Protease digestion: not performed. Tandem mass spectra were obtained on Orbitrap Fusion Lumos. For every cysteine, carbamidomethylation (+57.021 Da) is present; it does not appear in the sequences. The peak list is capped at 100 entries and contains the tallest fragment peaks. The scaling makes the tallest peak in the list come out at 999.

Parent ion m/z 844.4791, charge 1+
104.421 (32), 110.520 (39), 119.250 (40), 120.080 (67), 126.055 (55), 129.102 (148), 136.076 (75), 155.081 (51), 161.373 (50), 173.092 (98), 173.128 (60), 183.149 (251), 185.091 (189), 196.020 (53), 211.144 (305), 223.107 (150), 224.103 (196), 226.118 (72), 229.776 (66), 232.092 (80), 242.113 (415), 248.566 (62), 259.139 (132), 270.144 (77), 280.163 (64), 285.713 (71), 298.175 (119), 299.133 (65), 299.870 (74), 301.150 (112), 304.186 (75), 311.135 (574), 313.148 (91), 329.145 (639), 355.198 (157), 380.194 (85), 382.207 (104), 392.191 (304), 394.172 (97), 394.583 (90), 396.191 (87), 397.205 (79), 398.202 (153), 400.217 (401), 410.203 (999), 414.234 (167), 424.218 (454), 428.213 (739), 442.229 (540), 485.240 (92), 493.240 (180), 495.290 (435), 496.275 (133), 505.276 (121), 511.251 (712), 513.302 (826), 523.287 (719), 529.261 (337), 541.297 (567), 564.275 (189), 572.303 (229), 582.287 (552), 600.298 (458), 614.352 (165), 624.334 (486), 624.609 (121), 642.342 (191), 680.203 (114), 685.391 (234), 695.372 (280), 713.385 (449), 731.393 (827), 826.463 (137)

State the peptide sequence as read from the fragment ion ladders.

Neutral mass 843.472 Da (precursor m/z 844.4791, 1+).

Here is the b series, read from the N-terminus and starting from a proton (1.007):
b2 211.144: +210.137 = perhaps L/I + P (order unknown)
b3 298.175: +87.031 = S
b4 355.198: +57.023 = G
b5 442.229: +87.031 = S
b6 541.297: +99.068 = V
b7 642.342: +101.045 = T
b8 713.385: +71.043 = A
How far from the last b ion to MH+ minus water? 113.08 = L/I

The steps fix [gap 210.137]SGSVTAL, where a mass stands for residues that they leave open. Leu and Ile weigh the same, so both are written L.

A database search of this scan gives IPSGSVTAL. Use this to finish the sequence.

- IP: calculated 210.137, observed 210.137
Its calculated mass is 843.470 Da, and the precursor gives 843.472.

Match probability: 99%
Identified fragments:
a2: 183.149
b2: 211.144
internal PSG-H2O: 224.103
internal SGS: 232.092
internal PSG: 242.113
b3: 298.175
y3: 304.186
internal PSGS: 329.145
b4: 355.198
a5: 414.234
b5-H2O: 424.218
internal PSGSV: 428.213
b5: 442.229
a6: 513.302
b6-H2O: 523.287
internal PSGSVT: 529.261
b6: 541.297
a7: 614.352
b7-H2O: 624.334
b7: 642.342
a8: 685.391
b8-H2O: 695.372
b8: 713.385
y8: 731.393
precursor-H2O: 826.463